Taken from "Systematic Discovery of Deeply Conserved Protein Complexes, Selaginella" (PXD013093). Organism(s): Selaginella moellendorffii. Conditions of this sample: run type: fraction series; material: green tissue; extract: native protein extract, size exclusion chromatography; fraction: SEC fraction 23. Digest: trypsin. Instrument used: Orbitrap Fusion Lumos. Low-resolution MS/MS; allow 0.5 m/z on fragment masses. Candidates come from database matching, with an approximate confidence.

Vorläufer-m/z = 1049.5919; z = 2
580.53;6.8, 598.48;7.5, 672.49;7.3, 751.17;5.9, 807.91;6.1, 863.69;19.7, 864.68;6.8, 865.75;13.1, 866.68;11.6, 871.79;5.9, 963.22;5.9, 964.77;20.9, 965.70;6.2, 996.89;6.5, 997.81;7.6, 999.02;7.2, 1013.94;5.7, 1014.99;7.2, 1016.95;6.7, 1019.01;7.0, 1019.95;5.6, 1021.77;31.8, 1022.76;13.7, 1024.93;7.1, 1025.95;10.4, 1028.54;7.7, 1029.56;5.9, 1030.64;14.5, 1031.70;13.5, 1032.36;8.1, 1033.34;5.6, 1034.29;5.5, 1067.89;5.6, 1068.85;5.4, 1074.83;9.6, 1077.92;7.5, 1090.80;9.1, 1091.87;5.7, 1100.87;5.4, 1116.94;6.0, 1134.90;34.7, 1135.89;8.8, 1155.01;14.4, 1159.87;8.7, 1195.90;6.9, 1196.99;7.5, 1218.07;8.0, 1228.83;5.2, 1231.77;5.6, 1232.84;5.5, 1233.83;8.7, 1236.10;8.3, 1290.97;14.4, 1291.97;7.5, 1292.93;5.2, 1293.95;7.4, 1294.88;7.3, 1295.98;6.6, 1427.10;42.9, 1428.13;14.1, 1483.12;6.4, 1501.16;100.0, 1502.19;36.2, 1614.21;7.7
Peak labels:
863.69 y_7
964.77 y_8 +T
1021.77 y_9 +G
1233.83 y_11 +VI
1290.97 y_12 +G
1501.16 y_14 +PL
751.17 y_14++
1614.21 y_15 +L
871.79 y_16++ +Q
598.48 b_6
865.75 b_9 +PLG
1077.92 b_11 +VI
1236.10 b_13 +GT
1483.12 y_14-H2O
580.53 b_6-H2O
1116.94 b_12-H2O
1218.07 b_13-H2O
1134.90 y_10 or b_12
864.68 y_7 iso1
965.70 y_8 iso1
1022.76 y_9 iso1
1291.97 y_12 iso1
1502.19 y_14 iso1
Suggested sequence: VGSIQLPLGVIGTPLEMAFR (0.90)
Elemental formula: C96H160N24O26S
Bond coverage: 8 of 19
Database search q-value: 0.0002
Measured neutral mass: 2097.169 Da